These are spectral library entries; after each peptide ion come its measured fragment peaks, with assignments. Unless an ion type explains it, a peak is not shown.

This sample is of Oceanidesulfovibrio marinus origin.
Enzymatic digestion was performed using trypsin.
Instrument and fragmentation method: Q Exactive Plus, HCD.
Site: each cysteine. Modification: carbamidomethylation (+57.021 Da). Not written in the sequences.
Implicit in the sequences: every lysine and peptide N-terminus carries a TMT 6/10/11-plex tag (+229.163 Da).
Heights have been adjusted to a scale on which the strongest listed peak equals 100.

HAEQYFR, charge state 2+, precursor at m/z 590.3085
1005.482   6.8 b6
858.423   17.1 b5
813.386   27.5 y6
742.344   6.5 y5
695.365   24.3 b4
613.306   17.9 y4
581.797   15.7 precursor-NH3++
567.308   21.0 b3
438.264   9.8 b2
429.716   12.6 b5++
367.228   22.1 b1
348.187   19.4 b4++
339.232   9.8 a1
305.159   14.6 y2-NH3
230.170   86.4 whole tag
175.119   100.0 y1
158.092   21.7 y1-NH3
136.075   26.4 imm(Y)
120.081   22.6 imm(F)
112.087   9.2 imm(R-NH3)
110.071   18.3 imm(H)
Posterior probability: 0.99

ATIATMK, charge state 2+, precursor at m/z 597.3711
893.535   35.2 y6
818.467   6.3 b6
792.483   16.0 y5
687.423   17.9 b5
679.401   39.7 y4
669.416   2.9 b5-H2O
608.364   28.3 y3
588.365   18.7 precursor-H2O++
586.375   31.1 b4
515.338   34.5 b3
507.316   14.6 y2
497.328   4.4 b3-H2O
487.343   6.2 a3
402.254   35.7 b2
376.275   46.2 y1
374.259   6.4 a2
301.207   55.2 b1
273.212   23.7 a1
230.170   100.0 whole tag
Posterior probability: 0.99

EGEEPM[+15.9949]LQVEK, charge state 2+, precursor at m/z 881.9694
1387.651   1.0 b10
1340.719   1.3 y10-CH4SO
1154.656   1.4 y8-CH4SO
1089.616   3.9 y7
1025.619   6.3 y7-CH4SO
872.963   4.8 precursor-H2O++
849.970   100.0 precursor-CH4SO++
845.529   1.4 y5
732.443   2.2 y4
674.318   13.3 b4
646.324   2.5 a4
604.387   3.5 y3
545.275   6.2 b3
517.279   1.0 a3
505.318   4.3 y2
416.234   1.1 b2
376.275   10.5 y1
359.212   4.8 b1
331.218   1.8 a1
230.170   9.9 whole tag
Posterior probability: 0.99

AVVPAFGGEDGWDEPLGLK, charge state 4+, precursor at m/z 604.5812
1229.639   6.3 b11
1000.584   6.8 y7
928.540   3.7 b8
885.565   4.9 y6
871.524   5.5 b7
814.502   17.0 b6
786.507   3.9 a6
756.517   41.8 y5
667.433   73.8 b5
659.465   22.6 y4
639.439   6.7 a5
546.380   98.6 y3
499.343   100.0 b3
489.359   26.2 y2
474.162   4.7 internal DGWD
471.348   4.0 a3
400.275   26.8 b2
378.762   32.2 y5++
376.275   88.8 y1
372.279   4.1 a2
359.135   4.4 internal DGW
359.117   5.4 internal GGED
302.113   3.8 internal WD
301.207   5.8 b1
268.165   8.4 internal VPA
262.117   3.8 internal FGG
245.076   16.7 internal ED
244.107   5.4 internal GW
244.092   5.7 internal GGE
230.170   16.5 whole tag
227.102   7.9 internal EP
211.144   11.8 internal PL
205.097   4.5 internal FG
187.071   5.9 internal GE
183.149   27.4 internal PL-CO
169.097   4.8 internal PA
159.091   43.8 imm(W)
120.081   93.1 imm(F)
102.055   13.7 imm(E)
Posterior probability: 0.99

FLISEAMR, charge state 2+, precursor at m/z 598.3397
1021.559   9.5 b7
890.518   35.4 b6
819.479   30.4 b5
801.470   7.1 b5-H2O
791.487   7.6 a5
706.353   18.2 y6
690.436   12.3 b4
603.406   24.9 b3
593.271   13.7 y5
589.330   12.8 precursor-H2O++
490.322   25.7 b2
377.237   35.0 b1
377.196   47.6 y3
360.169   9.3 y3-NH3
349.243   12.6 a1
306.159   4.4 y2
289.132   21.6 y2-NH3
288.119   5.1 internal SEA
230.170   74.3 whole tag
203.085   4.3 internal AM
175.119   100.0 y1
158.092   18.5 y1-NH3
120.081   28.7 imm(F)
112.087   8.8 imm(R-NH3)
104.053   17.8 imm(M)
102.055   8.9 imm(E)
Posterior probability: 0.99

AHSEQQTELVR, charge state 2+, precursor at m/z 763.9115
1352.696   13.4 b10
1253.632   6.5 b9
1226.614   32.9 y10
1140.543   12.3 b8
1089.555   28.8 y9
1002.519   11.3 y8
873.477   11.0 y7
782.399   7.5 b5
755.403   34.0 precursor-H2O++ isotope
754.904   30.5 precursor-H2O++
654.339   21.3 b4
627.318   17.9 b9++
613.812   19.6 y10++
570.777   45.2 b8++
561.774   16.6 b8-H2O++
525.297   8.8 b3
506.256   8.9 b7++
497.250   15.8 b7-H2O++
455.731   14.5 b6++
438.266   37.2 b2
410.272   13.7 a2
387.271   28.6 y3
370.244   8.8 y3-NH3
301.207   78.5 b1
273.212   28.1 a1
257.161   8.4 y2-NH3
230.170   62.0 whole tag
175.119   100.0 y1
158.092   5.5 y1-NH3
157.108   5.3 y1-H2O
110.071   7.0 imm(H)
Posterior probability: 0.99